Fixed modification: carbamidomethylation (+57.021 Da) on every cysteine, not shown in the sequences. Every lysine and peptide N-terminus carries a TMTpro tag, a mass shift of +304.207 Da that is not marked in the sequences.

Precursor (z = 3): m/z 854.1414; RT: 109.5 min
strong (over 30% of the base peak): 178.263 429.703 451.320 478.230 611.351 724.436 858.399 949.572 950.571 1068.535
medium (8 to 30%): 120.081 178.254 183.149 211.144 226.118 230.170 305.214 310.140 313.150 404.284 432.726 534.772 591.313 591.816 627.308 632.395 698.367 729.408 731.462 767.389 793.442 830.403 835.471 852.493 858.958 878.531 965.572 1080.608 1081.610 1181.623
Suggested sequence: ETYCPLIVDSLIQLCK
How sure: 99%
Also possible: none
PTMs: only the fixed ones
Formula: C102[13C]14H192N22[15N]4O33S2
Monoisotopic mass: 2559.3938 Da
Precursor mass error: +3.4 ppm
Backbone bonds with an ion: 9 of 15
Taxon: Mus musculus
Observed mass: 2559.402 Da
Residues whose order the peaks leave open: E1-Y3, P5-L6, V8-L11
Marked peaks: 305.214 -> cleaved tag; 451.320 -> y1; 611.351 -> y2; 698.367 -> b3; 724.436 -> y3; 830.403 -> a4; 835.471 -> y4-NH3; 852.493 -> y4; 858.399 -> b4; 965.572 -> y5; 1068.535 -> b6; 1181.623 -> b7

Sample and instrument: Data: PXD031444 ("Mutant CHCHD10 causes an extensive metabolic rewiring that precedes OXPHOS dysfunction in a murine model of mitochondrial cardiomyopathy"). The sample analysed here came from Mus musculus. Recorded for this sample: material: heart. The sample was digested using trypsin. MS/MS on Orbitrap Fusion Lumos, fragmentation by HCD.